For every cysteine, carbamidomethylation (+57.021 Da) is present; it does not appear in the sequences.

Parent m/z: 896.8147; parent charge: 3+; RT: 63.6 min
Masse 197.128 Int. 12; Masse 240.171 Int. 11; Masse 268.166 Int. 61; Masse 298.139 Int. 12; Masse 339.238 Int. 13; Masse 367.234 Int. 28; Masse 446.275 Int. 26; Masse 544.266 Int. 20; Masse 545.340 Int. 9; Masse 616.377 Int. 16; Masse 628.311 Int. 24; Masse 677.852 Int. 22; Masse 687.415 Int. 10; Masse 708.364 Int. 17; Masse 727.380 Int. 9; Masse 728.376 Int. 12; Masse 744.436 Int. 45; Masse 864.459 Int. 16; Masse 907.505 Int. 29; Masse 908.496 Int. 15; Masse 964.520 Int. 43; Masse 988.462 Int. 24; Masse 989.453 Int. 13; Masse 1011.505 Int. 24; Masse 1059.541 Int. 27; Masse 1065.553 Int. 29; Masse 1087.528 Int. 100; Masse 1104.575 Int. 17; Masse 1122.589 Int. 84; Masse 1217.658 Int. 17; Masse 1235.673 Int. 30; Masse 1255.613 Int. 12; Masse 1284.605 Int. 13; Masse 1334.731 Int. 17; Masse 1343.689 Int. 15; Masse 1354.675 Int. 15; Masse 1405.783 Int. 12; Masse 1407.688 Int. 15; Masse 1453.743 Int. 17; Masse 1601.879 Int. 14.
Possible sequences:
#1 RNPQGGSGSFVPAVVIGTGYGAAVSALR 99%
Modifications: none; Elemental formula: C118H190N36O36; Theoretical neutral mass: 2687.4143 Da; Precursor mass error: +2.9 ppm; Explained intensity: 77%; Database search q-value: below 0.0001
Explained peaks: 197.13 internal VP | 268.17 internal VPA | 367.23 internal VPAV | 446.28 y4+ | 544.27 b11++ | 545.34 y5+ | 616.38 y6+ | 628.31 b13++ | 677.85 b14++ | 687.42 y7+ | 727.38 b15++ | 744.44 y8+ | 907.51 y9+ | 964.52 y10+ | 988.46 b10+ | 1065.55 y11+ | 1087.53 b11+ | 1104.58 y12-H2O+ | 1122.59 y12+ | 1217.66 y13-H2O+ | 1235.67 y13+ | 1255.61 b13+ | 1334.73 y14+ | 1354.68 b14+ | 1453.74 b15+ | 1601.88 y17+
Probable co-eluting peptide: AEHTSSSITIDAAPAEVM(ox)GVISDFAR (3+), giving 708.36 y6+ | 864.46 y8+ | 1284.61 b13+ | 1407.69 y13+

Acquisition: The sample is from Streptomyces peucetius subsp. caesius. Digestion protease: trypsin. The spectra come from Q Exactive HF, and fragmentation was by HCD.